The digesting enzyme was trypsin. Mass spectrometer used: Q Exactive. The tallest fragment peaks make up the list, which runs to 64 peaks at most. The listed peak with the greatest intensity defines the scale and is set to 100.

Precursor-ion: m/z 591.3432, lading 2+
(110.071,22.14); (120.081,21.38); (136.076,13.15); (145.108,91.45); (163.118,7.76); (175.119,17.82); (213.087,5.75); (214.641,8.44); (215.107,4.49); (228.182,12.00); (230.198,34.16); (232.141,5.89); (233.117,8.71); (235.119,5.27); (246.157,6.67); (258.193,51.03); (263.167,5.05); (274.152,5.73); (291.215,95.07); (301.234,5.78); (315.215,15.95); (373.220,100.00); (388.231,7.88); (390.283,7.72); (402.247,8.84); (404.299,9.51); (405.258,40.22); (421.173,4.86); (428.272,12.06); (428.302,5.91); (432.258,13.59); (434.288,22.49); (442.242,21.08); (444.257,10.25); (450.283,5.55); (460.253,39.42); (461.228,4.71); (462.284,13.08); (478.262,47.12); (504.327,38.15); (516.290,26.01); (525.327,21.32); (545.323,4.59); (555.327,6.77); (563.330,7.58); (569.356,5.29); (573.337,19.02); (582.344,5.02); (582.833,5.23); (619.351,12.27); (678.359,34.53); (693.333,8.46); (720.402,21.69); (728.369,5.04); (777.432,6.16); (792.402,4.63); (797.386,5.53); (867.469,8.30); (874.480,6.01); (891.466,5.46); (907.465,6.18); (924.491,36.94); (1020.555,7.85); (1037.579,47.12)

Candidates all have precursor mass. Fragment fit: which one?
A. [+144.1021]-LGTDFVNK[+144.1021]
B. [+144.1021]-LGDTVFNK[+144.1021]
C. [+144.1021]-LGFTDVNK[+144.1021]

C ([+144.1021]-LGFTDVNK[+144.1021]).

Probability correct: 0.99
Annotated peaks:
| m/z | ion |
|---|---|
| 291.215 | y1 |
| 405.258 | y2 |
| 504.327 | y3 |
| 619.351 | y4 |
| 720.402 | y5 |
| 867.469 | y6 |
| 924.491 | y7 |
| 258.193 | b1 |
| 315.215 | b2 |
| 462.284 | b3 |
| 563.330 | b4 |
| 678.359 | b5 |
| 777.432 | b6 |
| 891.466 | b7 |
| 388.231 | y2-NH3 |
| 907.465 | y7-NH3 |
| 545.323 | b4-H2O |
| 230.198 | a1 |
| 434.288 | a3 |
| 582.833 | p-NH3^2 |
| 421.173 | internal GFTD |
| 120.081 | immonium F |
| 145.108 | intact tag |